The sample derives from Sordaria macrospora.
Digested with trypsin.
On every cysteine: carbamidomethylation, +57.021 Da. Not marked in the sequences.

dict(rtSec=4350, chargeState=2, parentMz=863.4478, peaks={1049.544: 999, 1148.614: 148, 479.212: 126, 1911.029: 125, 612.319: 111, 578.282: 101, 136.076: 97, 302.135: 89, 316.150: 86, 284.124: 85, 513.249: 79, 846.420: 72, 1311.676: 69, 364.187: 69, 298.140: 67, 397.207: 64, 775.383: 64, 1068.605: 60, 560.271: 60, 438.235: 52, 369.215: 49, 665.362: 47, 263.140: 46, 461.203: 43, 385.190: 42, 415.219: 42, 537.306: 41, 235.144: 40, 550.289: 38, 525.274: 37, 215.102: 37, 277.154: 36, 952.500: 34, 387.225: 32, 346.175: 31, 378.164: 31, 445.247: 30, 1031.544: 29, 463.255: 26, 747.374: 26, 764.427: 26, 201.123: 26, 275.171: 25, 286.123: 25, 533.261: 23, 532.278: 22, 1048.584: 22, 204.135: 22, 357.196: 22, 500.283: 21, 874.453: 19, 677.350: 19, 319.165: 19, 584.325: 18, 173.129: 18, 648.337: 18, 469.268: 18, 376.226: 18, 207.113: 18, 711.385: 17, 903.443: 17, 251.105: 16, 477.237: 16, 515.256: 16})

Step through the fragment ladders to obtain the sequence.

The precursor, m/z 863.4478 with charge state 2+, has neutral mass 1724.881 Da.

Start at 19.018 (water plus a proton) and follow the y series from the C-terminus:
y2 204.135: +185.117 = possibly G + K (order not shown)
y3 275.171: +71.036 = A
y4 438.235: +163.064 = Y
y5 537.306: +99.071 = V
y6 665.362: +128.056 = Q
y7 764.427: +99.065 = V
y9 952.500: +188.073 = possibly G + M, or S + T (order not shown)
y10 1049.544: +97.044 = P
y11 1148.614: +99.070 = V
y12 1311.676: +163.062 = Y
End of the y ladder to MH+: 414.21 = a gap, not read here

Start at 1.007 (a proton) and follow the b series from the N-terminus:
b2 215.102: +214.095 = possibly D + V (order not shown)
b3 302.135: +87.033 = S
b4 415.219: +113.084 = L/I
b5 578.282: +163.063 = Y
b6 677.350: +99.068 = V

These steps get as far as [214.095]SLYVP[188.073]VQVYA[185.117], leaving the gaps open. Mass does not tell L from I, so L stands for either.

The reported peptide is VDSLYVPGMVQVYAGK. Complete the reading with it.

214.095 Da is VD, whose residues add up to 214.095.
188.073 Da is GM, whose residues add up to 188.062.
185.117 Da is GK, whose residues add up to 185.116.
The whole peptide comes to 1724.881 Da, against 1724.881 measured.

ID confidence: 99%
Peak labels:
mz,ion
136.08,immonium Y
173.13,int. SL-CO
201.12,int. SL
204.14,y2+
215.10,b2+
235.14,int. YV-CO
263.14,int. YV
275.17,y3+
277.15,int. LY
284.12,b3-H2O+
286.12,int. PGM
298.14,int. DSL-H2O
302.14,b3+
316.15,int. DSL
346.18,int. SLY-H2O
364.19,int. SLY
376.23,int. LYV
385.19,int. VPGM
387.23,a4+
397.21,b4-H2O+
415.22,b4+
438.24,y4+
463.26,int. SLYV
479.21,int. DSLY
513.25,int. PGMVQ
525.27,y10++
537.31,y5+
550.29,a5+
560.27,b5-H2O+
578.28,b5+
612.32,int. PGMVQV
648.34,y6-NH3+
665.36,y6+
677.35,b6+
764.43,y7+
952.50,y9+
1049.54,y10+
1148.61,y11+
1311.68,y12+